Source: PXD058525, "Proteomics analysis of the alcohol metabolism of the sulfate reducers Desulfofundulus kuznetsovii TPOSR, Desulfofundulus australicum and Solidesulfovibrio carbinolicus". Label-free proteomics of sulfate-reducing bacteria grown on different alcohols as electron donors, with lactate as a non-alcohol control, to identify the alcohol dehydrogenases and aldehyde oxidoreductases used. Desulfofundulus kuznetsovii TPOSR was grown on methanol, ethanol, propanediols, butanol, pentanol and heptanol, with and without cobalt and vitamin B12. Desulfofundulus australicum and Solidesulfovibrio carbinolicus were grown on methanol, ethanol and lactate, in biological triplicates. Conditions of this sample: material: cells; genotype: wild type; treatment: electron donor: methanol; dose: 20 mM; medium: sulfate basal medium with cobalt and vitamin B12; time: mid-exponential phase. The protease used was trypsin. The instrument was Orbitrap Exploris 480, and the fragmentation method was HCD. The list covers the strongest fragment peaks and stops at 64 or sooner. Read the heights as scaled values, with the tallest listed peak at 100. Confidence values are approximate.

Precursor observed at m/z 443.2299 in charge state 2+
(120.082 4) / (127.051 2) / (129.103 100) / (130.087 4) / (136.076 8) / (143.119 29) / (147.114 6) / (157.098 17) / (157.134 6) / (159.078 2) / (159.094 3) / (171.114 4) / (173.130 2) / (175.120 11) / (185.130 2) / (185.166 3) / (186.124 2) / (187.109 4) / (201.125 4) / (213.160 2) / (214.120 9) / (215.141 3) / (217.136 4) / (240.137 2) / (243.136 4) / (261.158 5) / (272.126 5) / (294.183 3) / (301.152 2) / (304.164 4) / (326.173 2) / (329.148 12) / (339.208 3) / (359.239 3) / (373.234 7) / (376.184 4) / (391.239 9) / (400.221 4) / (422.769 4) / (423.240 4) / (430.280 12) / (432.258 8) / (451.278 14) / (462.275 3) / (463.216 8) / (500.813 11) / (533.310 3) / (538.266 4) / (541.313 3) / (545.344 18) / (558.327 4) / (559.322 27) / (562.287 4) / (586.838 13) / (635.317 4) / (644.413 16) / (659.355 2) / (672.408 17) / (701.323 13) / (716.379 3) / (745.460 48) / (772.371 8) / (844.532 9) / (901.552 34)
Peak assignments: y1+ at 175.120; y3+ at 423.240; y4+ at 538.266; y5+ at 701.323; y6+ at 772.371; b2+ at 185.130; b4+ at 463.216; a2+ at 157.134; Imm-F at 120.082; Imm-Y at 136.076
Assignment: LAYDTFR
Conf.: good, 90%
Modified residues: none
Molecular formula: C41H60N10O12
Error: +6.8 ppm
Share of listed intensity explained: 12%
Precursor neutral mass: 884.445 Da
Residues whose order the peaks leave open: T5-F6
Looks chimeric with: GVGDVGVTVLKER, 3+, precursor 443.59. Ions: b2+ at 157.098; b3+ at 214.120; y2+ at 304.164; b4+ at 329.148; y3+ at 432.258; y4+ at 545.344; y5+ at 644.413; y6+ at 745.460; y7+ at 844.532; y8+ at 901.552